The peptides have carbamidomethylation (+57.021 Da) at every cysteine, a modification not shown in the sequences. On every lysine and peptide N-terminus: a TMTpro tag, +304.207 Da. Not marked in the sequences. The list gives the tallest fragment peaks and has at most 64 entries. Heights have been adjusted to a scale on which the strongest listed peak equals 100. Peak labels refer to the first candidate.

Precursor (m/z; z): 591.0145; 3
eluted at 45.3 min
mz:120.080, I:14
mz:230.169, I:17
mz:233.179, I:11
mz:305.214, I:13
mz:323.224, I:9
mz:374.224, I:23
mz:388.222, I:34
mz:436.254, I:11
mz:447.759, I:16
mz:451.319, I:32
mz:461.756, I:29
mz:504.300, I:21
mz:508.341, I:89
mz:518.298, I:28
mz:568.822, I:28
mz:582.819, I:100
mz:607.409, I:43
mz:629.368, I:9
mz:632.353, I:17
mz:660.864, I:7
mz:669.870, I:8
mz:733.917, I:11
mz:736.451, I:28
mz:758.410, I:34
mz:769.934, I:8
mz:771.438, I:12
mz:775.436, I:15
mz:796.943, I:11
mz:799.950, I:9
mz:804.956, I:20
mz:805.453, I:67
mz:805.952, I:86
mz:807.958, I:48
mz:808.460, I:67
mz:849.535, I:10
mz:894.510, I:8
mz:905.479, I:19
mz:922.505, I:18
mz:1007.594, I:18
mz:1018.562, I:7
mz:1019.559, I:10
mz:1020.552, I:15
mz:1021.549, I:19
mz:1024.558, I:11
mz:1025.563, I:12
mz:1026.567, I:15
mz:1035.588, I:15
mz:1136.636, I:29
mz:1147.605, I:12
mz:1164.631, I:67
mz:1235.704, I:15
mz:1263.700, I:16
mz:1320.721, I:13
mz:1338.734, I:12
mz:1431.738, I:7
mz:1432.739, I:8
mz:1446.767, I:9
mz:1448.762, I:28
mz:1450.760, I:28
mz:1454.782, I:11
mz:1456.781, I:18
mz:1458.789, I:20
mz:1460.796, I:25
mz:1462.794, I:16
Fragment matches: 451.319: y1; 508.341: y2; 607.409: y3; 736.451: y4; 849.535: y5; 775.436: b4; 388.222: b4++; 922.505: b5; 461.756: b5++; 1035.588: b6; 518.298: b6++; 1164.631: b7; 582.819: b7++; 1263.700: b8; 632.353: b8++; 1320.721: b9; 660.864: b9++; 629.368: b3-NH3; 758.410: b4-NH3; 905.479: b5-NH3; 1018.562: b6-NH3; 1147.605: b7-NH3; 894.510: a5; 1007.594: a6; 1136.636: a7; 1235.704: a8; 120.080: imm. F; 305.214: cleaved tag
Proposed peptide: RANEFLEVGK
Est. probability: 99%
Also possible: nothing close
Formula: C67[13C]14H133N17[15N]4O22
Theoretical neutral mass: 1770.0285 Da
Share of listed intensity explained: 50%
Backbone bonds with an ion: 6 of 9
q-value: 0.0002
Protein's organism: Homo sapiens
Observed mass: 1770.022 Da
Order taken from the database: R1-E4

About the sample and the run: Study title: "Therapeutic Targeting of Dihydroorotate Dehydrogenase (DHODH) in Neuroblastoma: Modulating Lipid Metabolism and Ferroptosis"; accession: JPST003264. Organism(s): Homo sapiens. The proteins were cleaved with trypsin. MS/MS on Orbitrap Fusion Lumos, fragmentation by HCD.